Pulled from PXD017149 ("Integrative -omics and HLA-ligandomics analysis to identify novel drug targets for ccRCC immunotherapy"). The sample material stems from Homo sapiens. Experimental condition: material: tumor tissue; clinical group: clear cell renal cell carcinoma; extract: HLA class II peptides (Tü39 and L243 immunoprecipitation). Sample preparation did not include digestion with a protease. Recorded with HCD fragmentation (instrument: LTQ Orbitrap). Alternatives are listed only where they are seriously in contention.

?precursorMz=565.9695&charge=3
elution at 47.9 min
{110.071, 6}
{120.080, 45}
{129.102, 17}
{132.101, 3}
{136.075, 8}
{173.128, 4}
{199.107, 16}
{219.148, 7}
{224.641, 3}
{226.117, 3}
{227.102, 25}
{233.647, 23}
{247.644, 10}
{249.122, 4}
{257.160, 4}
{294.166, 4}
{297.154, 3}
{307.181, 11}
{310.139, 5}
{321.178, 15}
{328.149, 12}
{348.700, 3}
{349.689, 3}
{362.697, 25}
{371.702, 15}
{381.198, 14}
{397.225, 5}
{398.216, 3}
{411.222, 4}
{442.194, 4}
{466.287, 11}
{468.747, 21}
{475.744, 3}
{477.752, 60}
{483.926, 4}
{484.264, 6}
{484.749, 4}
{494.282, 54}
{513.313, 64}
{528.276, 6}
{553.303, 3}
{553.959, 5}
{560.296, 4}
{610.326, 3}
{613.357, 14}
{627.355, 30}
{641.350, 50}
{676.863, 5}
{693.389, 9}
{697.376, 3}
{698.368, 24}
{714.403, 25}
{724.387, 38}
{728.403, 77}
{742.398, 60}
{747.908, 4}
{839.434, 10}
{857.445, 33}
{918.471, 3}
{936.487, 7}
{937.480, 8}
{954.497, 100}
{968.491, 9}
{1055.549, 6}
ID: RHSIFTPETNPRAGL
Est. probability: 0.99
Modified residues: none; Chemical formula: C74H118N24O22; Bond coverage: 10 of 14; Source protein: Plasminogen (PLG, P00747); Protein positions: 512-526; Observed mass: 1694.887 Da; Order not shown by the fragments: R1-H2, P11-G14
Marked peaks:
{110.071, 6} <Imm-H>
{120.080, 45} <Imm-F>
{129.102, 17} <?>
{132.101, 3} <y1>
{136.075, 8} <?>
{173.128, 4} <?>
{199.107, 16} <internal TP>
{219.148, 7} <?>
{224.641, 3} <?>
{226.117, 3} <?>
{227.102, 25} <internal PE>
{233.647, 23} <?>
{247.644, 10} <b4 2+>
{249.122, 4} <internal FT>
{257.160, 4} <y5 2+>
{294.166, 4} <b2>
{297.154, 3} <?>
{307.181, 11} <?>
{310.139, 5} <internal TPE-H2O>
{321.178, 15} <b5 2+>
{328.149, 12} <internal TPE>
{348.700, 3} <?>
{349.689, 3} <?>
{362.697, 25} <b6-H2O 2+>
{371.702, 15} <b6 2+>
{381.198, 14} <b3>
{397.225, 5} <?>
{398.216, 3} <?>
{411.222, 4} <b7-H2O 2+>
{442.194, 4} <internal PETN>
{466.287, 11} <a4>
{468.747, 21} <y9-H2O 2+>
{475.744, 3} <b8-H2O 2+>
{477.752, 60} <y9 2+>
{483.926, 4} <?>
{484.264, 6} <?>
{484.749, 4} <b8 2+>
{494.282, 54} <b4>
{513.313, 64} <y5>
{528.276, 6} <y10 2+>
{553.303, 3} <?>
{553.959, 5} <?>
{560.296, 4} <precursor-NH3 3+>
{610.326, 3} <y6-NH3>
{613.357, 14} <a5>
{627.355, 30} <y6>
{641.350, 50} <b5>
{676.863, 5} <?>
{693.389, 9} <?>
{697.376, 3} <?>
{698.368, 24} <?>
{714.403, 25} <a6>
{724.387, 38} <b6-H2O>
{728.403, 77} <y7>
{742.398, 60} <b6>
{747.908, 4} <?>
{839.434, 10} <y8-H2O>
{857.445, 33} <y8>
{918.471, 3} <?>
{936.487, 7} <y9-H2O>
{937.480, 8} <y9-NH3>
{954.497, 100} <y9>
{968.491, 9} <b8>
{1055.549, 6} <y10>